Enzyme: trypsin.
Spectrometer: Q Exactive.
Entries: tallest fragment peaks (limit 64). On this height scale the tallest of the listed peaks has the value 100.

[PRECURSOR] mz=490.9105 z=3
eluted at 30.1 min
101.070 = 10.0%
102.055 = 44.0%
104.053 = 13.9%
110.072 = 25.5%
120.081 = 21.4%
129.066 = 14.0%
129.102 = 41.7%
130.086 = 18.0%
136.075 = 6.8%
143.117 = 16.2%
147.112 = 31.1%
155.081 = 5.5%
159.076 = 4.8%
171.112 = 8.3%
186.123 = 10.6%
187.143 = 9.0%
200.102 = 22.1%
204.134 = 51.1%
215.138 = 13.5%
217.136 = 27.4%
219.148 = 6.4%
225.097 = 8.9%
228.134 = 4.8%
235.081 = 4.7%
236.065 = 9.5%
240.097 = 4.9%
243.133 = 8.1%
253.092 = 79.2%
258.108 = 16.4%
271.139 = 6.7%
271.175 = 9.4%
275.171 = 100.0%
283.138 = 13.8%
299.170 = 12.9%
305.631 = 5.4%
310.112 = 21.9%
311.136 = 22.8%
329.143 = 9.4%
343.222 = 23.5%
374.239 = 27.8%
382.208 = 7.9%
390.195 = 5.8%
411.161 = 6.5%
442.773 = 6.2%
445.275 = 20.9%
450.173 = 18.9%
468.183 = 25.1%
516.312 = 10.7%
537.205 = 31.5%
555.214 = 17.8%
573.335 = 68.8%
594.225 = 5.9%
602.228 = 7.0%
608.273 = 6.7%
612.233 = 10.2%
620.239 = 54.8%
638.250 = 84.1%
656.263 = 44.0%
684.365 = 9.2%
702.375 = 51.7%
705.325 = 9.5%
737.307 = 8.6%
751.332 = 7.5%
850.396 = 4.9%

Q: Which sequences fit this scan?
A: DHGTGSTIEGAAVAGK
Estimated confidence: very strong, 99%

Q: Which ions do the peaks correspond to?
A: {"y3": 275.171, "b7-H2O": 638.250, "b2": 253.092, "y7": 573.335, "y8": 702.375, "y2": 204.134, "immonium E": 102.055, "b7": 656.263, "y1-H2O": 129.102, "b6-H2O": 537.205, "y1": 147.112, "y4": 374.239, "immonium H": 110.072, "b5": 468.183, "int GAA": 200.102, "b3": 310.112, "y5": 445.275, "b5-H2O": 450.173, "y1-NH3": 130.086, "b6": 555.214, "int EGA": 258.108, "int AV-CO": 143.117, "int GA": 129.066, "int TI": 215.138, "int GAAV": 299.170, "y6": 516.312, "y2-H2O": 186.123, "int GA-CO": 101.070, "int EGAA": 329.143, "y8-H2O": 684.365, "int TI-CO": 187.143, "a2": 225.097, "int AV": 171.112, "int IE": 243.133, "b8-H2O": 751.332, "b4": 411.161, "int EGA-H2O": 240.097, "int VAG": 228.134, "int GT": 159.076, "b2-H2O": 235.081}

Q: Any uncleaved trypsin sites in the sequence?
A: None present.

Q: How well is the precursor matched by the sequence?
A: m/z (calc) = 490.9110; error = -0.9 ppm.